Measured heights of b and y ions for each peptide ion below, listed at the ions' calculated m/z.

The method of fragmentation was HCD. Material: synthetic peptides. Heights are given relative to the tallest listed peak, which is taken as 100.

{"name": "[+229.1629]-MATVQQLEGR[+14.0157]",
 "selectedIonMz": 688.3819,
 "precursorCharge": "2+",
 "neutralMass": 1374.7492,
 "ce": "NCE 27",
 "mz": [189.135,246.156,361.211,375.199,432.248,533.295,632.364,744.400,760.422,843.468,888.481,944.516,1001.565,1015.553,1130.608,1187.629],
 "intensity": [28,100,54,12,41,23,35,22,29,17,27,32,23,57,42,24],
 "ion": ["y1","y2","b1","y3","b2","b3","b4","y6","b5","y7","b6","y8","b7","y9","b8","b9"]}

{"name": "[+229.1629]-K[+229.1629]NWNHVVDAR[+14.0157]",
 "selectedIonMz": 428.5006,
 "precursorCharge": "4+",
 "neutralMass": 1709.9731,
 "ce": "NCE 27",
 "mz": [189.135,260.172,287.171,351.239,355.701,375.199,380.222,413.245,444.279,446.268,474.267,484.610,501.300,569.830,573.336,619.364,1001.593],
 "intensity": [5,65,2,3,6,25,49,17,6,2,88,15,100,85,22,2,2],
 "ion": ["y1","y2","y5++","b2++","y6++","y3","b5+++","b6+++","b3++","b7+++","y4","b8+++","b4++","b5++","y5","b6++","b4"]}

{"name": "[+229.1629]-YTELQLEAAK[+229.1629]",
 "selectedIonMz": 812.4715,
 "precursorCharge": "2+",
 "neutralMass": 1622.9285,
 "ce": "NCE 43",
 "mz": [376.276,393.234,447.313,494.281,518.350,623.324,647.393,736.408,760.477,864.466,888.535,977.551,1001.619,1106.593,1130.662,1177.630,1231.710,1248.667],
 "intensity": [56,58,36,35,44,100,27,43,24,51,9,16,7,18,3,8,5,3],
 "ion": ["y1","b1","y2","b2","y3","b3","y4","b4","y5","b5","y6","b6","y7","b7","y8","b8","y9","b9"]}

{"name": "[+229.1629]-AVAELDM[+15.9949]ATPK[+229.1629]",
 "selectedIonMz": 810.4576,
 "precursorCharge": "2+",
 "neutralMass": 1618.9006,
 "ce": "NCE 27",
 "mz": [301.207,376.276,400.276,471.313,473.328,574.376,600.355,645.413,713.440,792.449,828.466,907.476,975.502,1020.560,1046.539,1147.587,1149.602,1220.639,1319.708],
 "intensity": [20,6,30,17,100,16,28,11,16,20,41,7,4,6,5,14,3,5,1],
 "ion": ["b1","y1","b2","b3","y2","y3","b4","y4","b5","y5","b6","y6","b7","y7","b8","b9","y8","y9","y10"]}

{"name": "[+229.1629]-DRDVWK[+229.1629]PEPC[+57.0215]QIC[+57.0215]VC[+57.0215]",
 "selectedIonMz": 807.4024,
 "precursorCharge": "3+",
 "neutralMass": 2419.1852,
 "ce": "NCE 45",
 "mz": [179.048,251.153,278.117,308.666,345.197,358.200,451.240,501.298,616.325,629.869,678.395,715.394,742.917,791.443,871.458,901.473,935.488,1484.826],
 "intensity": [100,7,10,21,29,2,4,10,18,25,3,4,17,4,4,14,2,1],
 "ion": ["y1","b2++","y2","b3++","b1","b4++","b5++","b2","b3","b6++","b7++","b4","b8++","b9++","b10++","b5","b11++","b8"]}

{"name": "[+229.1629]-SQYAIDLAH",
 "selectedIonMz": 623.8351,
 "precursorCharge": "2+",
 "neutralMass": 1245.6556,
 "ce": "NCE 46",
 "mz": [156.077,227.114,317.202,445.261,608.324,679.361,792.445,907.472],
 "intensity": [100,12,14,32,30,25,4,21],
 "ion": ["y1","y2","b1","b2","b3","b4","b5","b6"]}

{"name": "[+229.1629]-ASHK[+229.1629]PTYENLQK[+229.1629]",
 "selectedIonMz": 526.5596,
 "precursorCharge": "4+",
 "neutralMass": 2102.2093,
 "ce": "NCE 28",
 "mz": [252.671,263.153,294.857,301.207,309.213,327.208,360.890,366.234,376.276,388.239,415.245,441.782,458.259,496.273,504.334,525.298,533.968,540.832,576.654,611.337,617.418,622.364,686.885,731.461,743.906,800.448,860.504],
 "intensity": [7,3,4,1,9,1,10,2,69,1,8,60,41,100,80,7,42,9,6,2,10,7,14,5,34,8,1],
 "ion": ["y2++","b3++","b4+++","b1","y3++","b5+++","b6+++","y4++","y1","b2","b7+++","b4++","b8+++","b9+++","y2","b3","b10+++","b6++","b11+++","y8++","y3","b7++","b8++","y4","b9++","b10++","y5"]}